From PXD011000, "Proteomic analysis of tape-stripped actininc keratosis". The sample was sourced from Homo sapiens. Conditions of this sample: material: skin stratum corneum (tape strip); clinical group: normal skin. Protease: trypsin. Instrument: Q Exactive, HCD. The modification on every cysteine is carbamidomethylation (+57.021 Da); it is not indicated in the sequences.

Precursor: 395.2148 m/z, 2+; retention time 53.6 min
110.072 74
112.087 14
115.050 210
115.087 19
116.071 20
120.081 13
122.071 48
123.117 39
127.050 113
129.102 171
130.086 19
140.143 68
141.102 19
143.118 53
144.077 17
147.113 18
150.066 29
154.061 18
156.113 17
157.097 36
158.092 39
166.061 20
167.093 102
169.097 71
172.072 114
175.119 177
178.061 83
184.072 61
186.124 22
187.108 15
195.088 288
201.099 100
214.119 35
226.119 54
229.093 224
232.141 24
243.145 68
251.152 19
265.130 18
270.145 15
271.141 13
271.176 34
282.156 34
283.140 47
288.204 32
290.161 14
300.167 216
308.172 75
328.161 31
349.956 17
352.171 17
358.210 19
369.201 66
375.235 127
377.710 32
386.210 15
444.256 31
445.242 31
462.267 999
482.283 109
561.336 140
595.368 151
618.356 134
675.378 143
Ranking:
- GGGGVSSLR - 0.99
Theoretical neutral mass: 788.4141 Da; Error: +1.2 ppm; Explained intensity: 63%; Backbone bonds with an ion: 7 of 8; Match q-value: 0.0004; From protein: Keratin, type I cytoskeletal 10 (KRT10, P13645); Residues: 27-35; Organism: Homo sapiens; Observed mass: 788.415 Da; Stretches of unproven order: none
Ion assignments: 112.087 (Imm-R-NH3) | 115.050 (b2) | 129.102 (internal GV-CO) | 144.077 (a3) | 154.061 (b3-H2O) | 157.097 (internal GV) | 158.092 (y1-NH3) | 169.097 (internal VS-H2O) | 172.072 (b3) | 175.119 (y1) | 187.108 (internal VS) | 201.099 (a4) | 214.119 (internal GGV) | 229.093 (b4) | 271.141 (internal GGGV) | 271.176 (y2-NH3) | 288.204 (y2) | 300.167 (a5) | 328.161 (b5) | 358.210 (y3-NH3) | 375.235 (y3) | 386.210 (prec-H2O²⁺) | 444.256 (y4-H2O) | 445.242 (y4-NH3) | 462.267 (y4) | 561.336 (y5) | 618.356 (y6) | 675.378 (y7)